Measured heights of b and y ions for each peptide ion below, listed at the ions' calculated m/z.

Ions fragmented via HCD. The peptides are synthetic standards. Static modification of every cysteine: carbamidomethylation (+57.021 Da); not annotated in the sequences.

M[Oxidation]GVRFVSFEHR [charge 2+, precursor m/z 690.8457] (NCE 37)
- 175.119 [1.000] = y(1)
- 205.064 [0.040] = b(2)
- 312.178 [0.734] = y(2)
- 539.283 [0.040] = y(8)^2+
- 588.289 [0.058] = y(4)
- 617.328 [0.278] = y(10)^2+
- 675.321 [0.247] = y(5)
- 774.389 [0.182] = y(6)
- 921.458 [0.281] = y(7)
- 1069.514 [0.127] = b(9)
- 1206.572 [0.060] = b(10)

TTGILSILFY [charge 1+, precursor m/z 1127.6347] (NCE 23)
- 329.150 [0.160] = y(2)
- 373.208 [0.143] = b(4)
- 442.234 [0.234] = y(3)
- 486.292 [0.315] = b(5)
- 555.318 [0.743] = y(4)
- 573.324 [0.306] = b(6)
- 642.350 [0.127] = y(5)
- 686.408 [0.959] = b(7)
- 755.434 [0.113] = y(6)
- 799.492 [1.000] = b(8)
- 946.561 [0.993] = b(9)

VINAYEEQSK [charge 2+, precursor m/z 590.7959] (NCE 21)
- 147.113 [0.016] = y(1)
- 213.160 [0.507] = b(2)
- 234.145 [0.036] = y(2)
- 327.203 [0.183] = b(3)
- 362.203 [0.023] = y(3)
- 392.180 [0.003] = y(6)^2+
- 398.240 [0.150] = b(4)
- 427.698 [0.003] = y(7)^2+
- 484.720 [0.210] = y(8)^2+
- 491.246 [0.053] = y(4)
- 541.262 [0.093] = y(9)^2+
- 561.303 [0.037] = b(5)
- 620.289 [0.142] = y(5)
- 690.346 [0.018] = b(6)
- 783.352 [0.327] = y(6)
- 819.388 [0.008] = b(7)
- 854.389 [0.205] = y(7)
- 947.447 [0.015] = b(8)
- 968.432 [1.000] = y(8)
- 1034.479 [0.009] = b(9)
- 1081.516 [0.037] = y(9)

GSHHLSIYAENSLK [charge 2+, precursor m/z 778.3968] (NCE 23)
- 147.113 [0.111] = y(1)
- 260.197 [0.051] = y(2)
- 282.120 [0.426] = b(3)
- 419.179 [0.511] = b(4)
- 461.272 [0.148] = y(4)
- 532.263 [0.720] = b(5)
- 590.314 [0.132] = y(5)
- 619.295 [0.170] = b(6)
- 637.841 [0.471] = y(11)^2+
- 648.802 [0.146] = b(12)^2+
- 661.352 [0.160] = y(6)
- 705.344 [0.214] = b(13)^2+
- 706.370 [0.811] = y(12)^2+
- 732.379 [0.226] = b(7)
- 749.886 [0.062] = y(13)^2+
- 824.415 [0.374] = y(7)
- 895.442 [0.101] = b(8)
- 937.499 [0.189] = y(8)
- 966.479 [0.079] = b(9)
- 1024.531 [1.000] = y(9)
- 1095.522 [0.169] = b(10)
- 1137.615 [0.754] = y(10)
- 1274.674 [0.542] = y(11)
- 1409.681 [0.071] = b(13)

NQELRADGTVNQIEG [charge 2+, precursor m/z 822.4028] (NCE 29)
- 205.082 [0.096] = y(2)
- 243.109 [0.585] = b(2)
- 318.166 [0.113] = y(3)
- 372.151 [0.107] = b(3)
- 446.225 [0.034] = y(4)
- 485.235 [0.089] = b(4)
- 493.239 [0.081] = b(9)^2+
- 542.773 [0.113] = b(10)^2+
- 560.267 [0.047] = y(5)
- 599.794 [0.310] = b(11)^2+
- 641.337 [0.118] = b(5)
- 663.823 [1.000] = b(12)^2+
- 712.374 [0.087] = b(6)
- 720.365 [0.216] = b(13)^2+
- 784.887 [0.040] = b(14)^2+
- 827.401 [0.223] = b(7)
- 884.422 [0.041] = b(8)
- 985.470 [0.244] = b(9)
- 1084.538 [0.729] = b(10)
- 1159.570 [0.033] = y(11)
- 1198.581 [0.315] = b(11)
- 1326.640 [0.304] = b(12)
- 1439.724 [0.045] = b(13)

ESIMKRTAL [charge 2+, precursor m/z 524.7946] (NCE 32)
- 132.102 [0.063] = y(1)
- 203.139 [0.025] = y(2)
- 217.082 [0.168] = b(2)
- 294.695 [0.012] = y(5)^2+
- 330.166 [0.074] = b(3)
- 360.215 [0.178] = y(6)^2+
- 373.205 [0.008] = b(6)^2+
- 416.757 [0.207] = y(7)^2+
- 423.729 [0.031] = b(7)^2+
- 459.247 [0.271] = b(8)^2+
- 460.273 [0.533] = y(8)^2+
- 588.383 [0.532] = y(5)
- 719.423 [1.000] = y(6)
- 745.403 [0.016] = b(6)
- 832.507 [0.232] = y(7)
- 846.450 [0.005] = b(7)
- 917.487 [0.039] = b(8)
- 919.539 [0.069] = y(8)

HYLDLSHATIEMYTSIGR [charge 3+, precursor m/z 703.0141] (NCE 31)
- 175.119 [0.183] = y(1)
- 232.140 [0.092] = y(2)
- 301.130 [0.746] = b(2)
- 345.224 [0.048] = y(3)
- 414.208 [0.060] = y(7)^2+
- 414.214 [0.060] = b(3)
- 432.257 [0.218] = y(4)
- 433.711 [0.804] = b(7)^2+
- 469.230 [0.661] = b(8)^2+
- 519.754 [0.695] = b(9)^2+
- 529.241 [0.233] = b(4)
- 533.304 [0.381] = y(5)
- 576.296 [0.119] = b(10)^2+
- 640.817 [0.431] = b(11)^2+
- 642.325 [0.111] = b(5)
- 689.843 [0.111] = y(12)^2+
- 696.367 [0.556] = y(6)
- 706.337 [0.078] = b(12)^2+
- 729.357 [0.466] = b(6)
- 733.359 [0.062] = y(13)^2+
- 789.901 [0.077] = y(14)^2+
- 827.408 [0.680] = y(7)
- 838.393 [0.081] = b(14)^2+
- 847.414 [0.064] = y(15)^2+
- 866.416 [0.066] = b(7)
- 903.956 [0.171] = y(16)^2+
- 938.451 [0.095] = b(16)^2+
- 956.451 [1.000] = y(8)
- 985.488 [0.196] = y(17)^2+
- 1038.500 [0.047] = b(9)
- 1069.535 [0.529] = y(9)
- 1170.582 [0.802] = y(10)
- 1241.620 [0.508] = y(11)
- 1378.678 [0.075] = y(12)

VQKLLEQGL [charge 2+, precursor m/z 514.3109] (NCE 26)
- 132.102 [0.415] = y(1)
- 189.123 [0.460] = y(2)
- 228.134 [0.616] = b(2)
- 317.182 [0.213] = y(3)
- 356.224 [0.161] = b(6)^2+
- 356.229 [0.161] = b(3)
- 448.764 [0.156] = b(8)^2+
- 464.777 [0.156] = y(8)^2+
- 469.313 [0.260] = b(4)
- 582.397 [0.324] = b(5)
- 711.440 [0.368] = b(6)
- 800.488 [1.000] = y(7)
- 928.546 [0.287] = y(8)

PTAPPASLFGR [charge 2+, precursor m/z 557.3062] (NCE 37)
- 175.119 [0.430] = y(1)
- 199.108 [0.241] = b(2)
- 232.140 [0.081] = y(2)
- 270.145 [0.119] = b(3)
- 374.211 [0.407] = y(7)^2+
- 379.209 [0.083] = y(3)
- 422.737 [1.000] = y(8)^2+
- 492.293 [0.045] = y(4)
- 579.325 [0.200] = y(5)
- 650.362 [0.190] = y(6)
- 747.415 [0.905] = y(7)
- 844.468 [0.814] = y(8)
- 915.505 [0.386] = y(9)
- 1016.552 [0.212] = y(10)

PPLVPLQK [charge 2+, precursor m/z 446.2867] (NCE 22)
- 147.113 [0.109] = y(1)
- 195.113 [0.031] = b(2)
- 275.171 [0.036] = y(2)
- 308.197 [0.028] = b(3)
- 349.234 [0.003] = y(6)^2+
- 388.255 [0.004] = y(3)
- 397.760 [1.000] = y(7)^2+
- 407.265 [0.135] = b(4)
- 485.308 [0.157] = y(4)
- 504.318 [0.012] = b(5)
- 584.377 [0.062] = y(5)
- 617.402 [0.140] = b(6)
- 697.461 [0.117] = y(6)
- 745.461 [0.144] = b(7)
- 794.513 [0.344] = y(7)

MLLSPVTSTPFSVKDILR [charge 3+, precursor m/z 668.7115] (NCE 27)
- 175.119 [0.038] = y(1)
- 245.132 [0.460] = b(2)
- 358.216 [0.122] = b(3)
- 401.287 [0.025] = y(3)
- 445.248 [0.117] = b(4)
- 516.314 [0.014] = y(4)
- 537.819 [0.059] = y(9)^2+
- 588.343 [0.020] = y(10)^2+
- 631.859 [0.062] = y(11)^2+
- 644.409 [0.015] = y(5)
- 682.383 [0.226] = y(12)^2+
- 731.917 [0.066] = y(13)^2+
- 743.477 [0.015] = y(6)
- 780.443 [1.000] = y(14)^2+
- 823.959 [0.580] = y(15)^2+
- 830.509 [0.017] = y(7)
- 880.501 [0.437] = y(16)^2+
- 930.496 [0.013] = b(9)
- 937.043 [0.041] = y(17)^2+
- 1074.631 [0.217] = y(9)
- 1175.678 [0.037] = y(10)
- 1262.710 [0.035] = y(11)
- 1363.758 [0.050] = y(12)